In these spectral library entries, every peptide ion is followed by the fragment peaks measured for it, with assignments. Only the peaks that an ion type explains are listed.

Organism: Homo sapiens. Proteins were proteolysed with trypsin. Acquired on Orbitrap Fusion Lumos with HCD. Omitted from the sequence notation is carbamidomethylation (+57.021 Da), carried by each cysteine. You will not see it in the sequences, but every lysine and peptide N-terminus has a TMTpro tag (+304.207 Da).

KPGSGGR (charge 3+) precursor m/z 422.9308
112.087 6 imm. R-NH3
158.093 16 y1-NH3
175.119 31 y1
289.162 6 y3
305.215 20 tag ion
369.262 29 b1^2+
376.194 6 y4
433.216 6 y5
512.258 6 y6-H2O
513.242 33 y6-NH3
530.268 100 y6
Estimated probability: 90%
Also possible: KPSGGGR (prob. 5%)

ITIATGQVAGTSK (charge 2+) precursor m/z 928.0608
305.214 79 tag ion
390.304 31 a1
418.299 100 b1
451.321 47 y1
519.347 44 b2
538.351 29 y2
632.432 49 b3
639.402 34 y3
696.423 58 y4
703.468 46 b4
767.458 53 y5
866.522 29 y6
989.594 72 b7
1051.605 36 y8
1088.668 31 b8
1089.670 32 b8 isotope
1223.689 46 y10
1224.690 46 y10 isotope
Estimated probability: 99%